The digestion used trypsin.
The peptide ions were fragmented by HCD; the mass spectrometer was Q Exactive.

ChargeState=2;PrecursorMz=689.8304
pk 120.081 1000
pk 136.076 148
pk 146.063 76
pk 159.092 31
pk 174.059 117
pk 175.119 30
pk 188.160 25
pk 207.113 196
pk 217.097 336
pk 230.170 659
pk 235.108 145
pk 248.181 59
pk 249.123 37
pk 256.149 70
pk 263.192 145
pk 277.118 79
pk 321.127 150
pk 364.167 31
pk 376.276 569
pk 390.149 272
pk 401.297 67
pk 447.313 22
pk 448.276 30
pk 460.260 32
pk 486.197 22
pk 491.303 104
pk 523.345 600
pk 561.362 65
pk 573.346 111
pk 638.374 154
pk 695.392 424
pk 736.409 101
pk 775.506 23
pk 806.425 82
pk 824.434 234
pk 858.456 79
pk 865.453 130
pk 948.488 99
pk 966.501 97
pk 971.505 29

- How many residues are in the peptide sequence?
  Number of residues: 9.

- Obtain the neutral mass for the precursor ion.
  Result 1377.646 Da; calc: (m/z − 1.00728) × 2.

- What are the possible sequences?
  [Acetyl]-MFSFEGDFK[TMT6plex]
Probability: 0.99

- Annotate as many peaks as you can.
  y1 376.276, y2 523.345, y3 638.374, y4 695.392, y5 824.434, y6 971.505, b1 174.059, b2 321.127, y5-H2O 806.425, b3-H2O 390.149, a1 146.063, internal FS-CO 207.113, internal FS-H2O 217.097, internal FS 235.108, internal FE-CO 249.123, internal FE 277.118, Imm-F 120.081, intact tag 230.170

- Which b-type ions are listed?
  b1 and b2.